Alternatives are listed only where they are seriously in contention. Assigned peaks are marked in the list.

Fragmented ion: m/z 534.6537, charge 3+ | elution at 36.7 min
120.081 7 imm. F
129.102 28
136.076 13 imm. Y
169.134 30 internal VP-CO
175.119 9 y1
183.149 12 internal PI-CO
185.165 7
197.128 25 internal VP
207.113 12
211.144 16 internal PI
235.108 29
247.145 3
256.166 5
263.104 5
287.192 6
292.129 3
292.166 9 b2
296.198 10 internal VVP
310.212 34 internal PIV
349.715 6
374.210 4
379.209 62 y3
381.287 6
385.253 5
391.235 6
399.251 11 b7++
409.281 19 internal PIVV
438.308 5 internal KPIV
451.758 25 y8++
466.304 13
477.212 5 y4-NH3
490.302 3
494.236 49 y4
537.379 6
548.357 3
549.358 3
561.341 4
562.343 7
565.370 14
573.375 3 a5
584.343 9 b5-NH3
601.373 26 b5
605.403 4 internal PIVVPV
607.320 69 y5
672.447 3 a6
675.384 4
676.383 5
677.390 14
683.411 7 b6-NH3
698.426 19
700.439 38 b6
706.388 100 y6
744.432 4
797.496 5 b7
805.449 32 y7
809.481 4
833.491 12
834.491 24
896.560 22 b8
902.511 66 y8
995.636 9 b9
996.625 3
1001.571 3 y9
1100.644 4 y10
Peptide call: YKPIVVPVVIDGFR
Probability correct: 98%
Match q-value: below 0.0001; Protein match: Phospholipid/glycerol acyltransferase (Celly_0202, F0RGL2); Observed mass: 1600.939 Da; Residues whose order the peaks leave open: Y1-K2, P3-I4, G12-F13

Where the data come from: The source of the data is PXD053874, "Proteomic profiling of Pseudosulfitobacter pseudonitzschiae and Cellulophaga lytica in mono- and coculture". The study's record names Cellulophaga lytica and Pseudosulfitobacter pseudonitzschiae. Sample conditions: material: cells from agar colonies; medium: RMAR agar (1.2% agar). Proteolytic enzyme: trypsin. Peptides were fragmented with HCD and the spectra were recorded on Orbitrap Exploris 480.